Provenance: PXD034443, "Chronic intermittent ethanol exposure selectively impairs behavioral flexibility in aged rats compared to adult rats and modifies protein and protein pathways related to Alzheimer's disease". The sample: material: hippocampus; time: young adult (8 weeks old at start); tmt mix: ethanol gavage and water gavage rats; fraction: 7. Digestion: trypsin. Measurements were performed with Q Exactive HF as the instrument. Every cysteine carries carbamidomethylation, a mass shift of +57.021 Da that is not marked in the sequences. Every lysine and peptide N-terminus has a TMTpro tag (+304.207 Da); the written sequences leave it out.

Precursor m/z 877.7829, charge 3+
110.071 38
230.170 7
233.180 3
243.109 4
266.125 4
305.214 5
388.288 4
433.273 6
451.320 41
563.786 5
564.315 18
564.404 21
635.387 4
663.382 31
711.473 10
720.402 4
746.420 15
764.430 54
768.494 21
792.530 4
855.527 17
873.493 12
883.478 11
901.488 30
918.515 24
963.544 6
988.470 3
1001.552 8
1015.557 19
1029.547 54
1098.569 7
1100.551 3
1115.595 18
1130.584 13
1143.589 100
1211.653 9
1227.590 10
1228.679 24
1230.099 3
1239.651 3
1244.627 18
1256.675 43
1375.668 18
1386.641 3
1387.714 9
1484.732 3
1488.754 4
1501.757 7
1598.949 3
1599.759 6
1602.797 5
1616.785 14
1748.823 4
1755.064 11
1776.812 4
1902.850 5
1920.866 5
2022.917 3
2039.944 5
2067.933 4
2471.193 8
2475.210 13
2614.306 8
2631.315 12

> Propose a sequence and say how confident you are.
GAMVTHQNIMNDCSGFIK 0.99

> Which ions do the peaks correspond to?
y1 451.320, y2 564.404, y3 711.473, y4 768.494, y5 855.527, y6 1015.557, y7 1130.584, y8 1244.627, y9 1375.668, y10 1488.754, y11 1602.797, b2 433.273, b3 564.315, b4 663.382, b5 764.430, b6 901.488, b7 1029.547, b8 1143.589, b9 1256.675, b10 1387.714, b11 1501.757, b12 1616.785, b13 1776.812, b15 1920.866, b16 2067.933, y8-NH3 1227.590, b5-H2O 746.420, b6-H2O 883.478, b8-NH3^2+ 563.786, b9-NH3 1239.651, b11-NH3 1484.732, b12-NH3 1599.759, b15-H2O 1902.850, a4 635.387, a6 873.493, a7 1001.552, a8 1115.595, a9 1228.679, a13 1748.823, a16 2039.944, int QN 243.109, int HQ 266.125, imm. H 110.071, intact tag 305.214

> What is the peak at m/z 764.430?
The ion at m/z 764.430 is b5, corresponding to the first 5 residues (GAMVT), charge 1+.

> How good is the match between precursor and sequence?
By calculation the m/z is 877.7828, which means an error of +0.2 ppm.